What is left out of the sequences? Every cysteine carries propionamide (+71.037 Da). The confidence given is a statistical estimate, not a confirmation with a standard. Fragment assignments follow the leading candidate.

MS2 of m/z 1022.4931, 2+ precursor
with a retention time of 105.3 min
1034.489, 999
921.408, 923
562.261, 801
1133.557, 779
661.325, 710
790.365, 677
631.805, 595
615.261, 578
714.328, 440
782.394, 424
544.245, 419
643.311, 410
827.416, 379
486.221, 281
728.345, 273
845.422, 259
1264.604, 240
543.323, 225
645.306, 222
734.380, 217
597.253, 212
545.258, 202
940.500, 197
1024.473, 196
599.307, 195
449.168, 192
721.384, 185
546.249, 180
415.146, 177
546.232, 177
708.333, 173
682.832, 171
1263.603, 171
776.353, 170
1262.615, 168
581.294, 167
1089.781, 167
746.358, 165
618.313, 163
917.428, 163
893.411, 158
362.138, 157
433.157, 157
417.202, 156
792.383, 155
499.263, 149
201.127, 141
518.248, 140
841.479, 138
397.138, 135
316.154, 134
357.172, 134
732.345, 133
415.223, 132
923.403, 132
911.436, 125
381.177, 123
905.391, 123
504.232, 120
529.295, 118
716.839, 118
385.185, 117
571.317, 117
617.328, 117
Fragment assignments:
1034.489,b9
921.408,b8
562.261,b5
1133.557,b10
661.325,b6
790.365,b7
782.394,y7
544.245,b5-H2O
643.311,b6-H2O
449.168,b4
1262.615,b11
893.411,a8
362.138,b3
433.157,internal ETSD
417.202,internal VETS
911.436,y8
Best candidate: M[Oxidation]VDSLVEMLVETSDLSIF (99%)
Modifications: oxidation on M1; Mass error: -3.7 ppm; Intensity explained: 44%; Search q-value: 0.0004; Protein match: Nck-associated protein 1 (NCKAP1, Q9Y2A7)

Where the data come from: Species sampled: Homo sapiens. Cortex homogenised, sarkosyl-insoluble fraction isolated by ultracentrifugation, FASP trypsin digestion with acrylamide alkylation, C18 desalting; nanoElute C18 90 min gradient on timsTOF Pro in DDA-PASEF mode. Sample conditions: material: cerebral cortex; clinical group: chronic traumatic encephalopathy; extract: sarkosyl-insoluble fraction. Protein digestion was performed with trypsin. The peptides were measured on timsTOF Pro.